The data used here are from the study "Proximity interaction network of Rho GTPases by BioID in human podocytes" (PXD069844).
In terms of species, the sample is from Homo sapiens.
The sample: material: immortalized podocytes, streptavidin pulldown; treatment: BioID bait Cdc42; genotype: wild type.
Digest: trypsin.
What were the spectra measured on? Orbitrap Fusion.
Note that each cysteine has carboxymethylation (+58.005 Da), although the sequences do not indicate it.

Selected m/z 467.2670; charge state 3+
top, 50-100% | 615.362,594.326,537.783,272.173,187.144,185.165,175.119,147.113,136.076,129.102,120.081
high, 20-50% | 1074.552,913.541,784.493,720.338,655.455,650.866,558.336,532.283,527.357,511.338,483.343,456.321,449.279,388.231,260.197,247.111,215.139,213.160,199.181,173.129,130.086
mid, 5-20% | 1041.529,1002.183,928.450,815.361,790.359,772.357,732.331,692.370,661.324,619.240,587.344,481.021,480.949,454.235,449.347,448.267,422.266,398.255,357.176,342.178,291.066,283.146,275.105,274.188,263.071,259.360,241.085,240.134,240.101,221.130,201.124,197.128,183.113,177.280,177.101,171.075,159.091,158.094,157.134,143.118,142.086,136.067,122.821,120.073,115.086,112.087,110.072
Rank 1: VLICEEKAPVLK
Confidence: 0.99
Alternative assignments: none
Modified residues: only the fixed ones | Formula: C63H110N14O19S | Calculated mass: 1398.7792 Da | Error: -0.0 ppm | Intensity explained: 36% | Bond coverage: 11 of 11 | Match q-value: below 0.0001 | Source protein: WD repeat-containing protein 48 (WDR48, Q8TAF3) | Order not shown by the fragments: none
Explained peaks: 129.102 (y1-H2O); 130.086 (y1-NH3); 147.113 (y1); 185.165 (a2); 213.160 (b2); 260.197 (y2); 448.267 (y8-H2O^2); 456.321 (y4); 527.357 (y5); 537.783 (y9^2); 594.326 (y10^2); 650.866 (y11^2); 655.455 (y6); 784.493 (y7); 913.541 (y8); 1041.529 (b9); 1074.552 (y9)